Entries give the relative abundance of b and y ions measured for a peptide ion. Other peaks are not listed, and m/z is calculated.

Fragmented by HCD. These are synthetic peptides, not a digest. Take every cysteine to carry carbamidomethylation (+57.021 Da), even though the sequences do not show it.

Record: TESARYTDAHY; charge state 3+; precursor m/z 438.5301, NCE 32
182.081=2541 "y(1)"
231.098=3559 "b(2)"
273.138=678 "b(5)++"
319.140=6948 "y(2)"
390.177=3559 "y(3)"
498.730=1186 "y(8)++"
505.204=847 "y(4)"
542.246=9999 "y(9)++"
606.252=1186 "y(5)"
606.768=3899 "y(10)++"
708.331=339 "b(6)"
769.315=1017 "y(6)"
924.406=1526 "b(8)"
925.416=508 "y(7)"
995.443=508 "b(9)"
996.453=508 "y(8)"

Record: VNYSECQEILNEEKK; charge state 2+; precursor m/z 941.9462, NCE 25
147.113=1700 "y(1)"
214.119=7797 "b(2)"
275.208=3200 "y(2)"
377.182=2400 "b(3)"
404.250=1800 "y(3)"
464.214=1100 "b(4)"
533.293=2300 "y(4)"
593.257=900 "b(5)"
645.822=700 "y(10)++"
647.336=5898 "y(5)"
710.343=900 "y(11)++"
753.859=4799 "y(12)++"
760.420=6298 "y(6)"
835.391=9999 "y(13)++"
873.504=3300 "y(7)"
881.346=900 "b(7)"
892.412=5000 "y(14)++"
1002.547=2900 "y(8)"
1010.388=2300 "b(8)"
1123.472=1800 "b(9)"
1130.605=2199 "y(9)"
1236.557=500 "b(10)"
1290.636=5698 "y(10)"
1350.599=600 "b(11)"
1419.678=3999 "y(11)"
1506.710=5497 "y(12)"
1608.685=700 "b(13)"
1669.774=1500 "y(13)"

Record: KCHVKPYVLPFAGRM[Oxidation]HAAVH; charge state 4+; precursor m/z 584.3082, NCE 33
156.077=9999 "y(1)"
255.145=1300 "y(2)"
289.133=600 "b(2)"
326.182=500 "y(3)"
327.181=700 "b(5)++"
375.708=200 "b(6)++"
397.219=300 "y(4)"
403.870=1300 "y(11)+++"
426.192=600 "b(3)"
441.564=200 "y(12)+++"
447.722=100 "y(8)++"
457.239=600 "b(7)++"
483.240=500 "y(9)++"
506.773=1400 "b(8)++"
525.260=1800 "b(4)"
556.775=600 "y(10)++"
561.293=400 "y(15)+++"
563.315=1300 "b(9)++"
605.301=3999 "y(11)++"
611.842=100 "b(10)++"
646.671=200 "b(16)+++"
653.355=700 "b(5)"
661.843=900 "y(12)++"
670.350=200 "b(17)+++"
694.029=200 "b(18)+++"
711.377=500 "y(13)++"
736.044=100 "y(19)+++"
792.909=300 "y(14)++"
841.435=400 "y(15)++"
894.436=100 "y(8)"
1012.540=200 "b(8)"
1125.624=200 "b(9)"
1209.595=100 "y(11)"

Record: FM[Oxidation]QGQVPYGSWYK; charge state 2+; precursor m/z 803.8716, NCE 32
147.113=600 "y(1)"
295.111=2900 "b(2)"
310.176=1200 "y(2)"
423.170=800 "b(3)"
450.716=200 "y(7)++"
480.191=600 "b(4)"
496.255=1100 "y(3)"
583.287=600 "y(4)"
608.250=700 "b(5)"
640.309=1600 "y(5)"
707.318=600 "b(6)"
803.372=600 "y(6)"
804.371=300 "b(7)"
900.425=9999 "y(7)"
999.493=1700 "y(8)"
1127.552=300 "y(9)"
1184.573=1400 "y(10)"
1312.632=800 "y(11)"

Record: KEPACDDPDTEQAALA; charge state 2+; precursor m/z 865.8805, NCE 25
203.139=1300 "y(2)"
258.145=300 "b(2)"
274.176=300 "y(3)"
345.213=300 "y(4)"
426.235=400 "b(4)"
473.272=300 "y(5)"
565.227=300 "b(10)++"
586.265=300 "b(5)"
629.748=800 "b(11)++"
693.778=3501 "b(12)++"
701.292=600 "b(6)"
729.296=8900 "b(13)++"
764.815=9999 "b(14)++"
816.319=1400 "b(7)"
821.357=3501 "b(15)++"
915.442=300 "y(9)"
1028.399=600 "b(9)"
1129.447=800 "b(10)"
1258.489=1100 "b(11)"
1386.548=600 "b(12)"
1457.585=700 "b(13)"
1473.616=200 "y(14)"
1528.622=700 "b(14)"

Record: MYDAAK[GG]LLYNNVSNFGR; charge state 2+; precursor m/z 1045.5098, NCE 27
175.119=600 "y(1)"
232.140=1800 "y(2)"
295.111=400 "b(2)"
379.209=1300 "y(3)"
410.138=1800 "b(3)"
481.175=1400 "b(4)"
493.252=1500 "y(4)"
552.212=1300 "b(5)"
580.284=4299 "y(5)"
679.352=1100 "y(6)"
769.907=1200 "y(12)++"
793.395=2300 "y(7)"
794.350=3501 "b(6)"
805.426=900 "y(13)++"
840.944=900 "y(14)++"
898.458=800 "y(15)++"
907.434=8798 "b(7)"
979.990=700 "y(16)++"
1020.518=3701 "b(8)"
1070.501=9999 "y(9)"
1183.582=8998 "b(9)"
1296.670=7299 "y(11)"
1510.736=400 "b(12)"
1538.807=2099 "y(12)"
1609.844=900 "y(13)"

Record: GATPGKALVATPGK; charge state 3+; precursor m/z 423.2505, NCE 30
129.066=1200 "b(2)"
147.113=1600 "y(1)"
204.134=1400 "y(2)"
230.114=1200 "b(3)"
301.187=9999 "y(3)"
402.235=1999 "y(4)"
442.782=300 "y(9)++"
471.293=1000 "y(10)++"
473.272=2700 "y(5)"
519.819=4199 "y(11)++"
570.343=600 "y(12)++"
572.340=2199 "y(6)"
583.320=600 "b(7)"
685.424=1000 "y(7)"
696.404=500 "b(8)"
756.461=1200 "y(8)"
941.578=600 "y(10)"

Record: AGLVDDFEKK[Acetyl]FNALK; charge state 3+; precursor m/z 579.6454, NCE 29
129.066=500 "b(2)"
147.113=600 "y(1)"
242.150=1600 "b(3)"
260.197=400 "y(2)"
331.234=300 "y(3)"
341.218=200 "b(4)"
445.277=300 "y(4)"
445.777=200 "y(7)++"
510.298=200 "y(8)++"
583.832=1000 "y(9)++"
592.345=500 "y(5)"
641.346=1700 "y(10)++"
698.859=8197 "y(11)++"
703.851=200 "b(12)++"
748.393=9999 "y(12)++"
762.451=700 "y(6)"
804.935=2099 "y(13)++"
833.446=4299 "y(14)++"
890.546=600 "y(7)"
1019.588=400 "y(8)"
1166.657=100 "y(9)"
1396.711=100 "y(11)"

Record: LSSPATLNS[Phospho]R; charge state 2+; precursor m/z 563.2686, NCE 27
175.119=3200 "y(1)"
201.123=4199 "b(2)"
288.155=500 "b(3)"
342.117=400 "y(2)"
419.695=9999 "y(7)++"
456.160=1000 "y(3)"
456.245=200 "b(5)"
463.211=5698 "y(8)++"
557.293=300 "b(6)"
569.244=1800 "y(4)"
670.292=3401 "y(5)"
741.329=1999 "y(6)"
838.382=7699 "y(7)"
925.414=3401 "y(8)"

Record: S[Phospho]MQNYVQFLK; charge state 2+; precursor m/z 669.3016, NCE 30
147.113=3100 "y(1)"
260.197=1600 "y(2)"
407.265=1600 "y(3)"
520.282=1200 "y(8)++"
535.324=2099 "y(4)"
634.392=3100 "y(5)"
704.211=300 "b(5)"
797.456=3200 "y(6)"
911.499=9999 "y(7)"
1039.557=2300 "y(8)"